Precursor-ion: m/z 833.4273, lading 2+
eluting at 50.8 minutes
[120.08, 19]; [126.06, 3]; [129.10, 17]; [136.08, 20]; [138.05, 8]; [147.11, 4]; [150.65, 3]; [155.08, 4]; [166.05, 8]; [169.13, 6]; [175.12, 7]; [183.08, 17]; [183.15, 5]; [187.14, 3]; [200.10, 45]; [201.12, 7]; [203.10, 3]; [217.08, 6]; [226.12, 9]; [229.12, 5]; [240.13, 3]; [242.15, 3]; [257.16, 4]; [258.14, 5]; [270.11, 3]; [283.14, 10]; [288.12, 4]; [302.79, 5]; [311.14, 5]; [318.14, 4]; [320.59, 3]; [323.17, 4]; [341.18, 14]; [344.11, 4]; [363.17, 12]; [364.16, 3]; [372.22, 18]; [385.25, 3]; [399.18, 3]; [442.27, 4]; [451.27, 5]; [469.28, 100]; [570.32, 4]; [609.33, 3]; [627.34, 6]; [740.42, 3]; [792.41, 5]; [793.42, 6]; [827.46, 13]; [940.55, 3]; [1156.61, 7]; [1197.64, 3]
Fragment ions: Imm-F 120.08; y1-H2O 129.10; Imm-Y 136.08; y1 147.11; b2-NH3 183.08; b2 200.10; int(IS) 201.12; int(SE) 217.08; int(PQ) 226.12; y2-H2O 257.16; y2-NH3 258.14; int(YF-CO) 283.14; int(YF) 311.14; int(PPQ) 323.17; b3 363.17; y3 372.22; y4-H2O 451.27; y4 469.28; y5 570.32; y6-H2O 609.33; y6 627.34; y7 740.42; y8 827.46; y9 940.55; y11 1156.61
Peptide: AQYFSEISLGTPPQK
Reliability: 0.99
Could also be: none found
Modified residues: none
Calculated monoisotopic mass: 1664.8410 Da
Error: -0.6 ppm
Explained intensity: 73%
Backbone bonds with an ion: 11 of 14
Neutral mass: 1664.840 Da
Peptide ends: one end was not made by the enzyme

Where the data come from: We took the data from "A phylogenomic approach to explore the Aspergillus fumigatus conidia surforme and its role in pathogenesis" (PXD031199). Recorded for this sample: material: conidial surface peptides (trypsin shaving); medium: potato dextrose agar. The protein sample was treated with trypsin for digestion. MS instrument: Q Exactive HF.